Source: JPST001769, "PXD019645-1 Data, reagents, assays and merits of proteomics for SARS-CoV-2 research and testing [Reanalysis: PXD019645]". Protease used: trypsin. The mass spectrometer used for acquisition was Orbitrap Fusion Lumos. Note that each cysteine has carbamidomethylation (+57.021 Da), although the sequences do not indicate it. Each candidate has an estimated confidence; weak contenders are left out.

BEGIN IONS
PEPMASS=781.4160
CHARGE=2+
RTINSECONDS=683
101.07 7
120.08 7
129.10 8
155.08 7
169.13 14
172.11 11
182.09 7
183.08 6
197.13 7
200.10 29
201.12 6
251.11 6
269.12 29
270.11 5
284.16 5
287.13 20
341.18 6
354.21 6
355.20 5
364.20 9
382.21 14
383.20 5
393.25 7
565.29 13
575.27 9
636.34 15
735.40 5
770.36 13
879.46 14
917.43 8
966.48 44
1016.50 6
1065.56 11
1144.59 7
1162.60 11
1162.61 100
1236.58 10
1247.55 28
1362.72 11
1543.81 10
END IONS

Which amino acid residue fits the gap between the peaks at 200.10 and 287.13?
Observed 87.03, residue mass 87.03, matched to serine (S).

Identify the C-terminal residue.
Lysine [K].

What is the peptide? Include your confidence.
{"QASLPVSGSVAGDFVK": "99%"}

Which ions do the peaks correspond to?
  1162.61 y12
  966.48 y10
  269.12 b3-H2O
  200.10 b2
  287.13 b3
  636.34 y6
  879.46 y9
  382.21 b4-H2O
  169.13 PV-CO internal
  565.29 y5
  1065.56 y11
  172.11 a2
  1362.72 y14
  129.10 y1-H2O
  197.13 PV internal
  182.09 b2-H2O
  120.08 immonium F
  393.25 y3
  1144.59 y12-H2O
  101.07 a1
  341.18 PVSG internal
  201.12 SL internal
  183.08 b2-NH3
  284.16 PVS internal
  735.40 y7
  270.11 b3-NH3

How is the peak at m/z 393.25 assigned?
The peak at m/z 393.25 is y3: the last 3 residues (FVK), charge 1+.

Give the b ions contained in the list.
b2 and b3.